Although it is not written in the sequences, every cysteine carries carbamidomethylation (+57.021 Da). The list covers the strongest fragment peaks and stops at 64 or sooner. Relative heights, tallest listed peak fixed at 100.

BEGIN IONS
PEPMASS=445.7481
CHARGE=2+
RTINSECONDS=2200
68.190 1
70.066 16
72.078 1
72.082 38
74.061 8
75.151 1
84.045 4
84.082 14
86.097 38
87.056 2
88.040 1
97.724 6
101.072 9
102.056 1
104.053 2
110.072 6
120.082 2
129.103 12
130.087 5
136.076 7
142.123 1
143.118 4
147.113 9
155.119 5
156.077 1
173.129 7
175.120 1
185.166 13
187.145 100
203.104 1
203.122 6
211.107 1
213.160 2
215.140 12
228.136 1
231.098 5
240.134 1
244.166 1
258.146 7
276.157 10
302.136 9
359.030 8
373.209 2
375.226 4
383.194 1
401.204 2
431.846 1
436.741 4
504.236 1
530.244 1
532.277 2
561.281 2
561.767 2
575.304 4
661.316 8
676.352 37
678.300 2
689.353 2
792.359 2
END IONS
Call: TITEAVEK - probable
Mods: none
Bond coverage: 5 of 7
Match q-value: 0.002
Precursor neutral mass: 889.482 Da
Residues the ladder does not order: T1-I2, E4-A5
Matched peaks: 72.082 imm. V, 74.061 a1, 84.045 imm. E-18, 84.082 imm. K-17, 86.097 imm. L/I, 102.056 imm. E, 129.103 y1-18, 130.087 y1-17, 147.113 y1, 187.145 a2, 203.104 internal-TE-28, 215.140 b2, 231.098 internal-TE, 258.146 y2-18, 276.157 y2, 302.136 internal-TEA, 375.226 y3, 401.204 internal-TEAV, 436.741 p-18^2, 575.304 y5, 676.352 y6

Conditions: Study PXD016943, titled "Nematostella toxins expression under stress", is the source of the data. Species of origin: Nematostella vectensis. Sample details: material: whole polyps (3 females pooled); strain: North Carolina population; treatment: control (20 °C, normal conditions). Enzyme used for proteolysis: trypsin. Fragmentation by HCD; spectra measured on Q Exactive.